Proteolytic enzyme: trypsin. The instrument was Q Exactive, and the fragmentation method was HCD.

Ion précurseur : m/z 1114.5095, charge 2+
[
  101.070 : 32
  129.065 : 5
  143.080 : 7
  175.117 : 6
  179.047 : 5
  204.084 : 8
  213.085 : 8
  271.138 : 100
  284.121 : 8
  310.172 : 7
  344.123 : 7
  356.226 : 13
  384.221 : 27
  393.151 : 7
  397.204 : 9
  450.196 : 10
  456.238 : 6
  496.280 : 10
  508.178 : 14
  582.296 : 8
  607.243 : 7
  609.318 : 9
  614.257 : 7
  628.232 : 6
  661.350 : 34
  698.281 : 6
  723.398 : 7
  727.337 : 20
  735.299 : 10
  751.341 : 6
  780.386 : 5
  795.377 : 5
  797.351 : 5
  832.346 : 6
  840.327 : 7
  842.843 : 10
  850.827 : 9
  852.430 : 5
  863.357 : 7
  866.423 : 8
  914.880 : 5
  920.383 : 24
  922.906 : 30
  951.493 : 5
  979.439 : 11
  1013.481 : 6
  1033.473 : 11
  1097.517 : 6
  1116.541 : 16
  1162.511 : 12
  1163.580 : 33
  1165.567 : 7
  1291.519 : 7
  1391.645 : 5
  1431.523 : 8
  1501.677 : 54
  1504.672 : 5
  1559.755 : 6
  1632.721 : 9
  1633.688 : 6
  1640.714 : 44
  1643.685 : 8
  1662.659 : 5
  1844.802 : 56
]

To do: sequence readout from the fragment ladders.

In neutral form, the 2+ precursor at m/z 1114.5095 has a mass of 2227.004 Da.

Series: y; read from: C-terminus; start: water plus a proton (19.018):
y1 175.117: +156.099 = R
y? 393.151: +218.034 = a gap (residues unknown)
y? 508.178: +115.027 = D
y? 607.243: +99.065 = V
y? 735.299: +128.056 = Q
y? 863.357: +128.058 = Q
y? 920.383: +57.026 = G
y? 1033.473: +113.090 = L/I
y? 1162.511: +129.038 = E
y? 1501.677: +339.166 = a gap (residues unknown)
y? 1632.721: +131.044 = M
y? 1844.802: +212.081 = a gap, perhaps D + P
Last y -> MH+ (whole peptide): 383.21 = a gap (residues unknown)

b series | from N-terminus | start H+ (1.007):
b2 143.080: +142.073 = possibly A + A
b3 271.138: +128.058 = Q
b4 384.221: +113.083 = L/I
b? 727.337: +343.116 = a gap (residues unknown)

So far the sequence reads [142.073 Da]QL[212.081 Da]M[339.166 Da]ELGQQVD[218.034 Da]R, with masses in place of the unread parts. L is written for L/I.

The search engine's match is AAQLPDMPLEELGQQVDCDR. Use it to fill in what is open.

142.073: AA, 142.074 by calculation
212.081: PD, 212.080 by calculation
339.166: PLE, 339.179 by calculation
218.034: CD, 218.036 by calculation
The whole peptide comes to 2227.025 Da, against 2227.004 measured.

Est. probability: 99%
Ion assignments: 271.138 is b3+ | 1844.802 is y16+ | 1501.677 is y13+ | 101.070 is Imm-Q | 922.906 is y16++ | 384.221 is b4+ | 920.383 is y8+ | 727.337 is b7+ | 508.178 is y4+ | 356.226 is a4+ | 1162.511 is y10+ | 979.439 is y17++ | 1033.473 is y9+ | 735.299 is y6+ | 1632.721 is y14+ | 213.085 is internal PD | 344.123 is internal PDM | 143.080 is b2+ | 393.151 is y3+ | 863.357 is y7+ | 607.243 is y5+ | 751.341 is y13++ | 175.117 is y1+